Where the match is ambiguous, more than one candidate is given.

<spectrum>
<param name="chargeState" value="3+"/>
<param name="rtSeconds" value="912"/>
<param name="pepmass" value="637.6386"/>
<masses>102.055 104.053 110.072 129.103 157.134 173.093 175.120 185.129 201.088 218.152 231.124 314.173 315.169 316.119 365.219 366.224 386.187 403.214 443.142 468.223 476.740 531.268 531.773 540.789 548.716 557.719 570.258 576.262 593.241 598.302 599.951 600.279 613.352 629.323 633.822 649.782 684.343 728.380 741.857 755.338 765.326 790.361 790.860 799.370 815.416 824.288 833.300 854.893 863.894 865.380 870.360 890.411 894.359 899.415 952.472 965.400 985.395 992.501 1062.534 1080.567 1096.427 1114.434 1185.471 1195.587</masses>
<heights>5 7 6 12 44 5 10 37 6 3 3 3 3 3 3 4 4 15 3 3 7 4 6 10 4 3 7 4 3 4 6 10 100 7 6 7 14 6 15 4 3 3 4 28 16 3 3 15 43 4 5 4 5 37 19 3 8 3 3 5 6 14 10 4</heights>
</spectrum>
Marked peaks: 102.06 [imm E], 104.05 [imm M], 110.07 [imm H], 157.13 [a2], 173.09 [int(TA)], 175.12 [y1], 185.13 [b2], 201.09 [int(AE)], 314.17 [b3], 315.17 [int(ADK)], 386.19 [y3-NH3], 403.21 [y3], 468.22 [y8-NH3(2+)], 476.74 [y8(2+)], 540.79 [y9(2+)], 576.26 [y15(3+)], 598.30 [y10(2+)], 613.35 [y5], 633.82 [y11(2+)], 649.78 [b12(2+)], 684.34 [y12(2+)], 728.38 [y6], 741.86 [y13(2+)], 790.36 [y14-H2O(2+)], 790.86 [y14-NH3(2+)], 799.37 [y14(2+)], 815.42 [y7], 854.89 [y15-H2O(2+)], 863.89 [y15(2+)], 890.41 [y16-H2O(2+)], 899.42 [y16(2+)], 952.47 [y8], 1080.57 [y9], 1195.59 [y10]
Top candidate: LAEDDTADKHSDPLPMR 99%
Mods: none; Theoretical neutral mass: 1909.8840 Da; Precursor error: +5.2 ppm; Intensity explained: 77%; Bonds covered: 14 of 16; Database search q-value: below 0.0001; Protein: Adenine specific DNA methyltransferase, putative (DVU_2175, Q72A22); Location: 449-465; Taxon: Nitratidesulfovibrio vulgaris; Order not shown by the fragments: P13-L14, P15-M16

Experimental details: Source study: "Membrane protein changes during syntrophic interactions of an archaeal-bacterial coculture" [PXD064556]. Species listed for the study: Nitratidesulfovibrio vulgaris str. Hildenborough and Methanococcus maripaludis S2. Sample conditions: material: whole cells; medium: CCMA medium, anaerobic, 37 °C; time: stationary phase. Proteolytic enzyme: trypsin. Instrument and fragmentation method: Orbitrap Exploris 480, HCD.